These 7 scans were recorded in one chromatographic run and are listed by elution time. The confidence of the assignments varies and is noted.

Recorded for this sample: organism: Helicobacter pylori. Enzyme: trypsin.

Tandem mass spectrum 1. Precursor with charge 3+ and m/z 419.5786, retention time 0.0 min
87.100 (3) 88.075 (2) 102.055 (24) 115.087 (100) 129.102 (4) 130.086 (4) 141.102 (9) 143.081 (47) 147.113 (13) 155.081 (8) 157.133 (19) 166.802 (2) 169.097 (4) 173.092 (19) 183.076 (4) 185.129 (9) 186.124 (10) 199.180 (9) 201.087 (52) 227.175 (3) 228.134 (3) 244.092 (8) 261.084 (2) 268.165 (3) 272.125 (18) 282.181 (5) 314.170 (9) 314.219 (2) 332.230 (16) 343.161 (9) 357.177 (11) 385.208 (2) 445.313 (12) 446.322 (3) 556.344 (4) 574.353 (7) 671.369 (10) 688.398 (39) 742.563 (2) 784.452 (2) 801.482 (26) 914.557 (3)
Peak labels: 147.11 [y1]; 332.23 [y2]; 445.31 [y3]; 574.35 [y4]; 688.40 [y5]; 801.48 [y6]; 143.08 [b2]; 272.13 [b3]; 343.16 [b4]; 129.10 [y1-H2O]; 130.09 [y1-NH3]; 314.22 [y2-H2O]; 556.34 [y4-H2O]; 671.37 [y5-NH3]; 784.45 [y6-NH3]; 115.09 [a2]; 157.13 [int. AI-CO]; 173.09 [int. AE-CO]; 183.08 [int. AE-H2O]; 185.13 [int. AI]; 199.18 [int. II-CO]; 201.09 [int. AE]; 227.18 [int. II]; 228.13 [int. IN]; 244.09 [int. NE]; 314.17 [int. EAI]; 357.18 [int. INE]; 385.21 [int. AEAI]; 102.06 [imm E]
Hits:
* AAEAIINELK[Carbamidomethyl]K [90%]

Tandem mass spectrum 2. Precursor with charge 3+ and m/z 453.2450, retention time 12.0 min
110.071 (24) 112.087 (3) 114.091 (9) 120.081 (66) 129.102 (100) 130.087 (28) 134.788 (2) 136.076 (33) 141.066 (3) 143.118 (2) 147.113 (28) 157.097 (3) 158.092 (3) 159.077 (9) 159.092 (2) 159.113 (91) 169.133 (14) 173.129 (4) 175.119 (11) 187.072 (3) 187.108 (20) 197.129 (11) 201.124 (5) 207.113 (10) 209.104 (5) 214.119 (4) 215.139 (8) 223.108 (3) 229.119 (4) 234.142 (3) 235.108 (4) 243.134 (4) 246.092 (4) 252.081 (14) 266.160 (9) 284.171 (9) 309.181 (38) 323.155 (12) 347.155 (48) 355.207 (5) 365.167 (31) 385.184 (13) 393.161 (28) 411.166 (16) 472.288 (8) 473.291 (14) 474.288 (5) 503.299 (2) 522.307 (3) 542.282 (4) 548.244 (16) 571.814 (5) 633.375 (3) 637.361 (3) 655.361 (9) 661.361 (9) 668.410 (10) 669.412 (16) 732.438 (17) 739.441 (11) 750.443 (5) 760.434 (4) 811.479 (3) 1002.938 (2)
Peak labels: 147.11 [y1]; 284.17 [y2]; 355.21 [y3]; 668.41 [y6]; 739.44 [y7]; 157.10 [b1]; 214.12 [b2]; 385.18 [b4]; 548.24 [b5]; 130.09 [y1-NH3]; 266.16 [y2-H2O]; 129.10 [a1]; 110.07 [imm H]; 136.08 [imm Y]
Hits:
* [Carbamidomethyl]-VGGNYAASLLAHK [75%]
* something unlisted [25%]

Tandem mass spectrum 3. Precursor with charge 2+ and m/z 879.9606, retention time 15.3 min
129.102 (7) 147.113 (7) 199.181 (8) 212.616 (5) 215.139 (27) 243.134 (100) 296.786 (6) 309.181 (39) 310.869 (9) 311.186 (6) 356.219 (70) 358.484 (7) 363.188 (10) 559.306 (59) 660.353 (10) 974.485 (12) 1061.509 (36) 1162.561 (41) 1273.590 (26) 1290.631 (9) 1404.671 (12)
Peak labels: 147.11 [y1]; 363.19 [y3]; 559.31 [y5]; 660.35 [y6]; 974.49 [y9]; 1061.51 [y10]; 1162.56 [y11]; 1290.63 [y12]; 243.13 [b2]; 356.22 [b3]; 129.10 [y1-H2O]; 1273.59 [y12-NH3]; 215.14 [a2]
Hits:
* IEIIQTSN[Deamidated]AQTPVTDK [65%]
* IEILQTSN[Deamidated]AQTPVTDK [20%]
* IEIIQTSNAQ[Deamidated]TPVTDK [15%]

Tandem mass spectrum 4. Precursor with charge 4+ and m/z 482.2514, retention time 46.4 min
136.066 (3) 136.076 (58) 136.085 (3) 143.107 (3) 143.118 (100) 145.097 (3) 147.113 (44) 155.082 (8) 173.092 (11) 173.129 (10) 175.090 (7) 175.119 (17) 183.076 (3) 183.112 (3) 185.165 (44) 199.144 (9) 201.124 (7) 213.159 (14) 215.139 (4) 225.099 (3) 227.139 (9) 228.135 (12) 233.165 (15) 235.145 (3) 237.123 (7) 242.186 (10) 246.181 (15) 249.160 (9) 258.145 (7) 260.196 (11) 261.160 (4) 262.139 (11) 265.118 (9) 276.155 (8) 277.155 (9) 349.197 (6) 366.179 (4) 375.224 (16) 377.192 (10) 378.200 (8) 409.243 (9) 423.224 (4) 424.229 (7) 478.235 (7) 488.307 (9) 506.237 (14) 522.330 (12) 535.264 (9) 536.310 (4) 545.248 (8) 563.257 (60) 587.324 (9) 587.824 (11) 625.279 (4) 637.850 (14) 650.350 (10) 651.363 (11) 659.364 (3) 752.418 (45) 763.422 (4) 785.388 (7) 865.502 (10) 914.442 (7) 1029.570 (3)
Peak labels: 147.11 [y1]; 246.18 [y2]; 409.24 [y3]; 522.33 [y4]; 377.19 [b2]; 506.24 [b3]; 563.26 [b4]; 545.25 [b4-H2O]; 349.20 [a2]; 478.24 [a3]; 535.26 [a4]; 136.08 [imm Y]
Hits:
* [Carbamidomethyl]-RYEGINSHNLYLYVK [75%]
* something unlisted [25%]

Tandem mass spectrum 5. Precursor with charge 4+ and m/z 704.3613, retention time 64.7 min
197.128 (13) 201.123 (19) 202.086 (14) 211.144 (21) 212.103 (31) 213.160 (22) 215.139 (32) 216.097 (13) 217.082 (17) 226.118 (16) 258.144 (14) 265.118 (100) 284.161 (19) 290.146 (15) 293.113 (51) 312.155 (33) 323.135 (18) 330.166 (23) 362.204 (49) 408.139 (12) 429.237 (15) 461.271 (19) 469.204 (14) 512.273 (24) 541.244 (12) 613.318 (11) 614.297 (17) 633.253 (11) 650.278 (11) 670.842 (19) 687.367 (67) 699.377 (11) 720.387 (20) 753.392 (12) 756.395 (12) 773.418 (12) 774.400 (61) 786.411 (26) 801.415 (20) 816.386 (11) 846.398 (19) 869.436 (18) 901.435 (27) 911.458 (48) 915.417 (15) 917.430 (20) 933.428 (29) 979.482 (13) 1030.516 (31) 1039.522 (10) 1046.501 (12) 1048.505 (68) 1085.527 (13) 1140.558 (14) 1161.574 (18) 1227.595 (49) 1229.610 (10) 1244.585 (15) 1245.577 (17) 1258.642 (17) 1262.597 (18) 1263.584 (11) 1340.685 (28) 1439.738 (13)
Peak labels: 362.20 [y3]; 461.27 [y4]; 687.37 [y6]; 774.40 [y7]; 911.46 [y8]; 1039.52 [y9]; 1140.56 [y10]; 1227.60 [y11]; 614.30 [y11^2+]; 1340.69 [y12]; 670.84 [y12^2+]; 1439.74 [y13]; 293.11 [b2]; 408.14 [b3]; 650.28 [b5]; 846.40 [b7]; 933.43 [b8]; 1262.60 [b11]; 258.14 [y2-NH3]; 756.40 [y7-H2O]; 633.25 [b5-NH3]; 915.42 [b8-H2O]; 1244.59 [b11-H2O]; 265.12 [a2]; 197.13 [int. PV]; 201.12 [int. SI]; 213.16 [int. IV]; 215.14 [int. TI]; 216.10 [int. SQ]; 217.08 [int. DT]; 284.16 [int. PVS]; 312.16 [int. IDT-H2O]; 330.17 [int. IDT]; 429.24 [int. DTIV]; 512.27 [int. PVSID]; 613.32 [int. PVSIDT]
Hits:
* YEN[Deamidated]NKPVSIDTIVISTQHSPEVSQK [95%]
* YENN[Deamidated]KPVSIDTIVISTQHSPEVSQK [5%]

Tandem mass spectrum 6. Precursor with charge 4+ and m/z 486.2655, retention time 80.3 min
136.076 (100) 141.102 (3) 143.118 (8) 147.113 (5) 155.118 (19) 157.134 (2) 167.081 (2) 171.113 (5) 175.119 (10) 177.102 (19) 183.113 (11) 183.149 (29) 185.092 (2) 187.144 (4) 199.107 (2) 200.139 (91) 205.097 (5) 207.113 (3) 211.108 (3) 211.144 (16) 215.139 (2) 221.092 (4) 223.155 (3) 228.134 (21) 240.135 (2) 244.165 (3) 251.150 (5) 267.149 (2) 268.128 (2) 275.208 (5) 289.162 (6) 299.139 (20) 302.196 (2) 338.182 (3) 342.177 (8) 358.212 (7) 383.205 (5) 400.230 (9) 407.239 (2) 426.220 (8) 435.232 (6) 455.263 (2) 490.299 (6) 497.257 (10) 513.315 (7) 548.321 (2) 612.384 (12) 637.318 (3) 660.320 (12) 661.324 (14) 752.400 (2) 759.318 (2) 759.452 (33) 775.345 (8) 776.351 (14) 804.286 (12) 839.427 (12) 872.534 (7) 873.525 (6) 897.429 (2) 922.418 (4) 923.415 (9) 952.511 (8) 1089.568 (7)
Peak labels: 147.11 [y1]; 275.21 [y2]; 490.30 [y4]; 752.40 [y6]; 839.43 [y7]; 952.51 [y8]; 1089.57 [y9]; 228.13 [b2]; 342.18 [b3]; 455.26 [b4]; 200.14 [a2]; 338.18 [int. SIH]; 435.23 [int. PSIH]; 548.32 [int. PSIHL]
Hits:
* [Carbamidomethyl]-GLNITPSIHLSFDSQKK [70%]
* something unlisted [30%]

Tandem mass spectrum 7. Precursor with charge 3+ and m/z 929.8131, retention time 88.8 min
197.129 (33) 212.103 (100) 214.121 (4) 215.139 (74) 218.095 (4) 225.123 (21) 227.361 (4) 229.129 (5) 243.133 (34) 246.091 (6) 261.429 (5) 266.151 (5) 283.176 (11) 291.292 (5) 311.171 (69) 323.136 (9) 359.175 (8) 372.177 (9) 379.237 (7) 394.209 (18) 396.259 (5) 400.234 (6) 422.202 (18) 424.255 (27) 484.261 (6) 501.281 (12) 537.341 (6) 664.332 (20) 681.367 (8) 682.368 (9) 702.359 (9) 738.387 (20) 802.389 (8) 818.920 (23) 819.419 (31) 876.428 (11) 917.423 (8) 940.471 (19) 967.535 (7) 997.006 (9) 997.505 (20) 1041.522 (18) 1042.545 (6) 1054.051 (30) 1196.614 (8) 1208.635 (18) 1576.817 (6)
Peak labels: 702.36 [y6]; 818.92 [y14^2+]; 876.43 [y15^2+]; 940.47 [y17^2+]; 997.01 [y18^2+]; 243.13 [b2]; 372.18 [b3]; 1208.64 [b12]; 1041.52 [y9-NH3]; 225.12 [b2-H2O]; 664.33 [b6-H2O]; 215.14 [a2]; 311.17 [int. PNV]; 424.26 [int. PNVI]; 537.34 [int. PNVIL]; 819.42 [y14^2+ iso1]; 997.51 [y18^2+ iso1]
Hits:
* ELEPNVILGAN[Deamidated]GIDRHENIIGHGYR [45%]
* ELEPNVILGANGIDRHEN[Deamidated]IIGHGYR [20%]
* something unlisted [35%]